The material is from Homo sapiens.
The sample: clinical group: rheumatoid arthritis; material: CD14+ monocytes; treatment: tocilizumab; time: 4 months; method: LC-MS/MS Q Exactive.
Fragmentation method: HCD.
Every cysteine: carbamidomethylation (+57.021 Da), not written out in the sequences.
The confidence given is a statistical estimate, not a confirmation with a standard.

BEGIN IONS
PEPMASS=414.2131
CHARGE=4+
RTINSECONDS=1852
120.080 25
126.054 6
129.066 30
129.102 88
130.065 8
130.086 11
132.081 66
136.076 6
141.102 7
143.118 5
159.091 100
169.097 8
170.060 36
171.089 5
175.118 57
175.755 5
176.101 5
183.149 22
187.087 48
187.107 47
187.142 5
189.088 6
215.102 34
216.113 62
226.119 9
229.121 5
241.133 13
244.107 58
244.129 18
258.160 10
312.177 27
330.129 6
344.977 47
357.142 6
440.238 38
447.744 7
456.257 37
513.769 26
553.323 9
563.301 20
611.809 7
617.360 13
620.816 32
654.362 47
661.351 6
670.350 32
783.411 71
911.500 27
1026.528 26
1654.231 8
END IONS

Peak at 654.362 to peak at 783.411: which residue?
Observed 129.049, residue mass 129.043, matched to glutamate (E).

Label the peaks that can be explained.
b2 129.066 | W immonium 159.091 | y1 175.118 | int(VD-CO) 187.107 | int(VD) 215.102 | int(GW-CO) 216.113 | int(GW) 244.107 | int(DK) 244.129 | y2 312.177 | int(DVD) 330.129 | y3 440.238 | y7-NH3++ 447.744 | y7++ 456.257 | y8++ 513.769 | y4 553.323 | y9++ 563.301 | y10-H2O++ 611.809 | y10++ 620.816 | y5 654.362 | y11-H2O++ 661.351 | y11++ 670.350 | y6 783.411 | y7 911.500 | y8 1026.528

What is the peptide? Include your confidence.
* AGWVDVDKETLQHR [99%]